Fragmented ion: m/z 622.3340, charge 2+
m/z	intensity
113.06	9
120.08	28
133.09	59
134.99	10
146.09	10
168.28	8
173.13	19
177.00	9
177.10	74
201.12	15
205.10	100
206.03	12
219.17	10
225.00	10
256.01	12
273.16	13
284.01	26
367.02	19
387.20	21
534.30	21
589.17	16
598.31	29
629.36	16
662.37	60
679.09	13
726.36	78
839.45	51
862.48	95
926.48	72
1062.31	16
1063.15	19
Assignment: GFLSLQYM(ox)IR (prob. 0.99)
Modified residues: oxidation on M8
Theoretical neutral mass: 1242.6431 Da
Bond coverage: 5 of 9
Precursor neutral mass: 1242.653 Da
Stretches of unproven order: G1-F2, Y7-R10
Ions assigned:
- 598.31: y4
- 726.36: y5
- 839.45: y6
- 926.48: y7
- 205.10: b2
- 534.30: y4-64
- 662.37: y5-64
- 862.48: y7-64
- 387.20: b4-18
- 177.10: a2
- 173.13: int LS-28
- 201.12: int LS
- 120.08: immonium F

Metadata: Sample species: Homo sapiens. The sample was digested using trypsin. The spectra were recorded with HCD fragmentation.